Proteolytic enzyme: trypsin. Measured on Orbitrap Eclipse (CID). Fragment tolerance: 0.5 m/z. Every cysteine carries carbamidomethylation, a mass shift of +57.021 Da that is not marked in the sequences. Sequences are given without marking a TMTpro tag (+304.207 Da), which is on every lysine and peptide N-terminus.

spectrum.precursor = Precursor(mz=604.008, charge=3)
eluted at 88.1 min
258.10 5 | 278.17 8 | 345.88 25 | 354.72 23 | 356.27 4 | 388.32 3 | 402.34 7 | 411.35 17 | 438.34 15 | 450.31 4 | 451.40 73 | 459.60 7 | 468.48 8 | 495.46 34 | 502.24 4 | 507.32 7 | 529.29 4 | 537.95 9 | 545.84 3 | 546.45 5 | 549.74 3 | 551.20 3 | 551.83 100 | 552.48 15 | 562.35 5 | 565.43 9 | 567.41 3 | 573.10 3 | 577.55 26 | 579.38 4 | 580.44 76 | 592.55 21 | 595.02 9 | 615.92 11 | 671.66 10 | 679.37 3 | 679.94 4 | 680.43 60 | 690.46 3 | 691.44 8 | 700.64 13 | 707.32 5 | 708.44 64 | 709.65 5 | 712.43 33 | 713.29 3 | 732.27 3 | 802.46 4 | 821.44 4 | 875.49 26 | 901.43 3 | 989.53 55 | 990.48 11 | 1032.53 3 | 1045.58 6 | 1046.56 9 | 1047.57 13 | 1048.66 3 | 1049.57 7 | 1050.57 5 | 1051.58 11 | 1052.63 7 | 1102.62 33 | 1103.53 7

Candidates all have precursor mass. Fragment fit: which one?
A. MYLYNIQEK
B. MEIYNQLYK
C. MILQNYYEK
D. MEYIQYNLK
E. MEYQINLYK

A
Counting the matched b and y ions gives 12 for A, 2 for B, 3 for C, 2 for D and 2 for E.

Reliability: 0.99
Fragment matches: 451.40 = y1, 580.44 = y2, 708.44 = y3, 354.72 = y3++, 821.44 = y4, 411.35 = y4++, 468.48 = y5++, 549.74 = y6++, 712.43 = b3, 875.49 = b4, 438.34 = b4++, 989.53 = b5, 495.46 = b5++, 1102.62 = b6, 551.83 = b6++, 615.92 = b7++, 680.43 = b8++, 562.35 = y2-H2O, 690.46 = y3-H2O, 691.44 = y3-NH3, 671.66 = b8-H2O++, 713.29 = b3 isotope, 990.48 = b5 isotope, 1103.53 = b6 isotope